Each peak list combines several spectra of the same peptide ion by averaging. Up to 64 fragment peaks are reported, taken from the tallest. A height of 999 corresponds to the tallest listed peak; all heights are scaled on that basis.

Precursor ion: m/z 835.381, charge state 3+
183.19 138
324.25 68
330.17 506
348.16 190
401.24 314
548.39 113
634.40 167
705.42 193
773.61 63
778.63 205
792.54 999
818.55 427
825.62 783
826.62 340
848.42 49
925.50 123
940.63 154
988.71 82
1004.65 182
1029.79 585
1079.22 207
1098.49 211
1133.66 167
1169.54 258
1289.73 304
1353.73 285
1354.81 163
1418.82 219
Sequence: ESMVAGFYHEGYEDPLLM[+15.9949]LMR
Estimated probability: 65%
Close rivals: ESMVAGFYHEGYEDPLLMLM[+15.9949]R - 20%
Same sequence; the site is what is uncertain.
Assignments (top candidate):
330.17  b3-H2O
348.16  b3
401.24  y3-H2O
548.39  y4-H2O
792.54  y6
1004.65  y8
1029.79  y17++
1079.22  y18++
1133.66  y9
1353.73  y11
1354.81  y11 13C

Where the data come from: The sample material stems from Zea mays. The experiment used HCD for fragmentation. Fragments were measured at unit resolution, so match them within 0.5 m/z.